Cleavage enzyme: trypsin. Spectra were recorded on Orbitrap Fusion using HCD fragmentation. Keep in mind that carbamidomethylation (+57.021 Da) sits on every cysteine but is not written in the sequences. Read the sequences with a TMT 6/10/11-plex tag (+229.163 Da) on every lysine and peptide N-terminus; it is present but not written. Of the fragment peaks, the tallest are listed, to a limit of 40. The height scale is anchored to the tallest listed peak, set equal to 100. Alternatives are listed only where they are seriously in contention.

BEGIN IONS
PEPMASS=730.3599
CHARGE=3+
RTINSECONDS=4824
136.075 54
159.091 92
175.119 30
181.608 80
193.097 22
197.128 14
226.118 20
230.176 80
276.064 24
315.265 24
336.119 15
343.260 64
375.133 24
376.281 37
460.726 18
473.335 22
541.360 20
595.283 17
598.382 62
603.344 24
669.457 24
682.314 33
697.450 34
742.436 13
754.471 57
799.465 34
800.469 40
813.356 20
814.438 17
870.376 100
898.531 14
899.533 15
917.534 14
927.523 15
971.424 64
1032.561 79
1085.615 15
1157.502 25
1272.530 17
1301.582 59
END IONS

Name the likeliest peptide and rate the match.
- LPTGVGYDWTGMSYQER (0.99)

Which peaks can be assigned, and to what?
136.075: imm. Y | 159.091: imm. W | 175.119: y1 | 336.119: GYD internal | 343.260: b1 | 541.360: b3 | 595.283: y4 | 598.382: b4 | 682.314: y5 | 697.450: b5 | 754.471: b6 | 813.356: y6 | 870.376: y7 | 917.534: b7 | 971.424: y8 | 1032.561: b8 | 1157.502: y9 | 1272.530: y10

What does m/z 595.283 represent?
It is y4 at m/z 595.283: the last 4 residues (YQER), charge 1+.

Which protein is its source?
Multidrug efflux pump subunit AcrB (acrB, P31224), residues 851 to 867.